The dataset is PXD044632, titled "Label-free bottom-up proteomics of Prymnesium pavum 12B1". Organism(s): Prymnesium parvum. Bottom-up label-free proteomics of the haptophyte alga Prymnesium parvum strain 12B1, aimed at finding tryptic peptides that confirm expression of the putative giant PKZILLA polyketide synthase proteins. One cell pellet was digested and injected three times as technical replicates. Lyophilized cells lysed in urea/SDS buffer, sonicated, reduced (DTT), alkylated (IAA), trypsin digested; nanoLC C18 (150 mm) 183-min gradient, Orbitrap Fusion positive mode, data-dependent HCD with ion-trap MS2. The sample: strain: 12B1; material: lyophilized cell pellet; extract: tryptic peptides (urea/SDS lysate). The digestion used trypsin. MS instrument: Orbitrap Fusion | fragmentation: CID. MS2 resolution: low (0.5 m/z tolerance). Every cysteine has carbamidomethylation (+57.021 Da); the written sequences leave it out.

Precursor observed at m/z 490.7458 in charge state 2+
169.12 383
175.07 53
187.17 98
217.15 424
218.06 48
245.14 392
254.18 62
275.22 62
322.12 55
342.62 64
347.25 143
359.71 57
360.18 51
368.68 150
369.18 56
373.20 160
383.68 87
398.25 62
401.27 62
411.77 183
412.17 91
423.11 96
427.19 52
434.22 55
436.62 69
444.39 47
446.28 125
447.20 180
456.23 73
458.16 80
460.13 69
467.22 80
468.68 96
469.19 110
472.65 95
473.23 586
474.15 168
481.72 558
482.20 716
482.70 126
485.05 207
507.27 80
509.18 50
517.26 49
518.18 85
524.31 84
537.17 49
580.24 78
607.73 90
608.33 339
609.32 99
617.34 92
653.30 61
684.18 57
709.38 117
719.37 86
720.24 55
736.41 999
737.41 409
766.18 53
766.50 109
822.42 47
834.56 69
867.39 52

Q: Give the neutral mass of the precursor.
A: (m/z − 1.00728) × 2 = 979.477 Da.

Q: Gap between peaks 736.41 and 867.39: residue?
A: Difference 130.98, in line with methionine (M) (residue mass 131.04).

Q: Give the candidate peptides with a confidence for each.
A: LMQTTMQK
Confidence: very strong
Other contenders: none

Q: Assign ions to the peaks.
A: {"217.15": "a2", "245.14": "b2", "254.18": "y4++", "275.22": "y2", "368.68": "y6++", "373.20": "b3", "434.22": "y7++", "446.28": "a4", "456.23": "b4-H2O", "481.72": "parent-H2O++", "507.27": "y4", "608.33": "y5", "609.32": "y5 iso1", "719.37": "y6-NH3", "736.41": "y6", "737.41": "y6 iso1", "867.39": "y7"}